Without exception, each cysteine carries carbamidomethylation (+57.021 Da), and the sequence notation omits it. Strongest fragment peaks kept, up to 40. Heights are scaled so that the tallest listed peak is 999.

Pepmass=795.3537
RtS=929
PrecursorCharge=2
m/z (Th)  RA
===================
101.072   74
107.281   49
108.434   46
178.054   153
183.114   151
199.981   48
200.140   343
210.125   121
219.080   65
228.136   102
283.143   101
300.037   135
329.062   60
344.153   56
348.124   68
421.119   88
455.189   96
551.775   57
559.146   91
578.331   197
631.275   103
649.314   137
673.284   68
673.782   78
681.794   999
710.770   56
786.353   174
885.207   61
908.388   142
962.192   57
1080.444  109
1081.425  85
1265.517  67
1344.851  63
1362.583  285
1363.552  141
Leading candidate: QVPGQGDGSDSEQSAK
Estimated confidence: 90%
Alternatives: nothing close
Modified residues: none; Precursor mass error: -2.3 ppm; Matched intensity: 61%; Bonds covered: 5 of 15; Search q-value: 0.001; From protein: C3H1-type domain-containing protein (Mp_5g00230, A0AAF6BDD2); Position in protein: 837-852; Neutral mass: 1588.693 Da
Assigned peaks: 101.07 -> a1, 200.14 -> a2, 210.13 -> b2-H2O, 228.14 -> b2, 283.14 -> int(PGQ), 455.19 -> int(PGQGD), 649.31 -> y6, 673.28 -> y14-NH3 2+, 673.78 -> y14-NH3 2+ iso1, 681.79 -> y14 2+, 786.35 -> p-H2O 2+, 908.39 -> y9, 1080.44 -> y11, 1265.52 -> y13, 1362.58 -> y14

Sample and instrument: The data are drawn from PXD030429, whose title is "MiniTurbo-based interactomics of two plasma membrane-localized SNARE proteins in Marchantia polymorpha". The biological material was derived from Marchantia polymorpha. Streptavidin or Myc-Trap pulldown, on-bead trypsin digestion, stage-tip desalting; nanoLC C18 (EASY-nLC) coupled to Q Exactive (Plus), DDA Top10/Top15 HCD. Digestion: trypsin. Recorded with HCD fragmentation (instrument: Q Exactive).